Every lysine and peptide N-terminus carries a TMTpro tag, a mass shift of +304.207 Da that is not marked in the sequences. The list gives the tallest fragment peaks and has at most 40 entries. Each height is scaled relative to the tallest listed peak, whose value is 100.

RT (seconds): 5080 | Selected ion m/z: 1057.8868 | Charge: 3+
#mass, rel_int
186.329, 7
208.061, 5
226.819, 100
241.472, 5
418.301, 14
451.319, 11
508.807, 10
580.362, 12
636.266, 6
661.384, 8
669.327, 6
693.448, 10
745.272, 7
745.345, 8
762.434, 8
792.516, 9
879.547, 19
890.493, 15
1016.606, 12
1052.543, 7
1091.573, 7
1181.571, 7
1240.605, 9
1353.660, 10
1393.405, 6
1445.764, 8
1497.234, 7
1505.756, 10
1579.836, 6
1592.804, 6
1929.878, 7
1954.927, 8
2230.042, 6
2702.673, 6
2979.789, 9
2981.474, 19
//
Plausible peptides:
  IGGETQSNFDLIFDEANHSVIEK: 99%
Modified residues: only the fixed ones
Molecular formula: C128[13C]14H221N31[15N]4O46
Mass error: +0.1 ppm
Intensity explained: 40%
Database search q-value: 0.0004
Protein match: OmpR/PhoB-type domain-containing protein (Bd3743, Q6MH20)
Protein positions: 254-276
Order not fixed by the main ion series: G2-E4, S7-N8, F9-D10, D14-N17
Annotation:
y5+	879.547
b6+	890.493
b1+	418.301
y2+	580.362
y6+	1016.606
y1+	451.319
b10+	1353.660
y6++	508.807
y3+	693.448
y4+	792.516
b5+	762.434
y10+	1445.764
b4+	661.384
b19-H2O++	1181.571
b8+	1091.573
b12+	1579.836

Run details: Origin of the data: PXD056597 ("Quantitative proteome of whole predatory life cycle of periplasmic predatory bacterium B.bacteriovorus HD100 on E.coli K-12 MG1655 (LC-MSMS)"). Source species: Bdellovibrio bacteriovorus HD100. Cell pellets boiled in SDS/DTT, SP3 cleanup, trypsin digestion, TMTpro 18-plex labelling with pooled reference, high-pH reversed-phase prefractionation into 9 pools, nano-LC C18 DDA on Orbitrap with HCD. The enzyme used for digestion was trypsin. Analysis was carried out on Orbitrap Fusion Lumos.